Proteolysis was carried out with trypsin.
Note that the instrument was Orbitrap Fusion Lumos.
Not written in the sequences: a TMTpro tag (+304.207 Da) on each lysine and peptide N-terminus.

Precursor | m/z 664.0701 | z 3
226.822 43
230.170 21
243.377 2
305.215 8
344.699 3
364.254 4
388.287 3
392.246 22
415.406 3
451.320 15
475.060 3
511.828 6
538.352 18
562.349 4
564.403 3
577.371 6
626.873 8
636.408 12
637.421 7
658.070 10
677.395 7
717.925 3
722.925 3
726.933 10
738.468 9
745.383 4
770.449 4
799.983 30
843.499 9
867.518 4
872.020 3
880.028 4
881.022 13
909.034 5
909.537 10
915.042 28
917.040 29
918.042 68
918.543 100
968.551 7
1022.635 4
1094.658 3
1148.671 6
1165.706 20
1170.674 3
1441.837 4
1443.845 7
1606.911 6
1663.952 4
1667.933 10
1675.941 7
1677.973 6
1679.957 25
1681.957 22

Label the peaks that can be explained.
451.32 -> y1 | 538.35 -> y2 | 637.42 -> y3 | 738.47 -> y4 | 867.52 -> y5 | 968.55 -> y6 | 799.98 -> y9^2 | 392.25 -> b1 | 511.83 -> b4^2 | 562.35 -> b5^2 | 626.87 -> b6^2 | 677.40 -> b7^2 | 726.93 -> b8^2 | 770.45 -> b9^2 | 717.93 -> b8-H2O^2 | 364.25 -> a1 | 658.07 -> precursor-H2O^3 | 305.22 -> intact tag

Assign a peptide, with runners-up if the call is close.
SPTKTETVSK
Certainty: 0.99

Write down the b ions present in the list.
b1, b4, b5, b6, b7, b8 and b9.